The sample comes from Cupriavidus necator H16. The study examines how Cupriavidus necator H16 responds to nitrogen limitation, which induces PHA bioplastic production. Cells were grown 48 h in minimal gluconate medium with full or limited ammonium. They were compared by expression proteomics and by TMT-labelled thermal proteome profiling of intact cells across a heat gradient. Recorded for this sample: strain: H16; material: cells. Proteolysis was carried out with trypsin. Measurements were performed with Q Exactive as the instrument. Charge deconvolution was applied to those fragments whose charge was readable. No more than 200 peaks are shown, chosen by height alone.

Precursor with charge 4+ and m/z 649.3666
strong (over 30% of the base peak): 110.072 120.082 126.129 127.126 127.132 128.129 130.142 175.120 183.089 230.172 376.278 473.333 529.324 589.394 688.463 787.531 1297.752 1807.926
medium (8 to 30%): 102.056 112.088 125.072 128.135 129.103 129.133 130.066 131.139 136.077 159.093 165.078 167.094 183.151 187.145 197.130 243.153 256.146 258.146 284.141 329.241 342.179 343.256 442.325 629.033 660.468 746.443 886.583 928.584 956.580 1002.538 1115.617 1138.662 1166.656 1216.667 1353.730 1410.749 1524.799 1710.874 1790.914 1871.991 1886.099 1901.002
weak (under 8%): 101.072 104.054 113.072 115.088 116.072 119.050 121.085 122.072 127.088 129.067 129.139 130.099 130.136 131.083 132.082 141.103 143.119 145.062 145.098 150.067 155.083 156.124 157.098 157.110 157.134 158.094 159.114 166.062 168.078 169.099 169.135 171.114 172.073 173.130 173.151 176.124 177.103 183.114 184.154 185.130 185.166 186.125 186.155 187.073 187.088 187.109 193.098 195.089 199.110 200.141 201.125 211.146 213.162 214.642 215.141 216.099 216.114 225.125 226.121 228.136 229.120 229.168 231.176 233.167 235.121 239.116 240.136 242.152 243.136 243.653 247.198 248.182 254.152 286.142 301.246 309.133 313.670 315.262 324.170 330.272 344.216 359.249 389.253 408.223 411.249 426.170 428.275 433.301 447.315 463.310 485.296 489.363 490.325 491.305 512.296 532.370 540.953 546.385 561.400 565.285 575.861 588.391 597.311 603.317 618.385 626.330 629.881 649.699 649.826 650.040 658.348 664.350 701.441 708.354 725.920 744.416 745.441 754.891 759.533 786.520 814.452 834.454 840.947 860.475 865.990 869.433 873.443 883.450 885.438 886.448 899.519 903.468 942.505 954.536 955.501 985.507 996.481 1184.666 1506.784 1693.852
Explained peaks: 175.120: y1, 428.275: y3, 214.642: y3++, 529.324: y4, 903.468: y8, 1002.538: y9, 1115.617: y10, 1216.667: y11, 1353.730: y12, 1410.749: y13, 1524.799: y14, 1710.874: y15, 1807.926: y16, 603.317: y16+++, 329.241: b1, 442.325: b2, 589.394: b3, 688.463: b4, 787.531: b5, 157.110: y1-H2O, 158.094: y1-NH3, 411.249: y3-NH3, 512.296: y4-NH3, 313.670: y5-H2O++, 886.448: y8-NH3, 985.507: y9-NH3, 1506.784: y14-H2O, 1693.852: y15-NH3, 1790.914: y16-NH3, 301.246: a1, 561.400: a3, 660.468: a4, 759.533: a5, 129.103: int(VG-CO), 157.098: int(VG), 167.094: int(GH-CO), 169.135: int(VP-CO), 171.114: int(TP-CO), 172.073: int(NG), 185.166: int(IV-CO), 187.145: int(TI-CO), 195.089: int(GH), 197.130: int(VP), 199.110: int(TP), 213.162: int(IV), 215.141: int(TI), 239.116: int(HT), 240.136: int(VGT-H2O), 256.146: int(PW-CO), 258.146: int(VGT), 284.141: int(PW), 309.133: int(NGH), 110.072: imm. H, 112.088: imm. R-NH3, 120.082: imm. F, 159.093: imm. W, 230.172: whole tag, 126.129: tag reporter, 127.126: tag reporter, 127.132: tag reporter, 128.129: tag reporter, 128.135: tag reporter, 129.133: tag reporter, 129.139: tag reporter, 130.136: tag reporter, 130.142: tag reporter, 131.139: tag reporter, 121.085: imm. F isotope, 176.124: y1 isotope, 231.176: whole tag isotope
Peptide: [TMT6plex]-VLFVVPWNGHTIVGTTDTPRR (very strong, 99%)
Modifications: a TMT 6/10/11-plex tag on the N-terminus
Formula: C116[13C]4H189N32[15N]O31
Calculated mass: 2593.4332 Da
Mass error: +1.6 ppm
Matched intensity: 61%
From protein: Glycerol-3-phosphate dehydrogenase (H16_A2508, Q0K8S5)
Position in protein: 287-307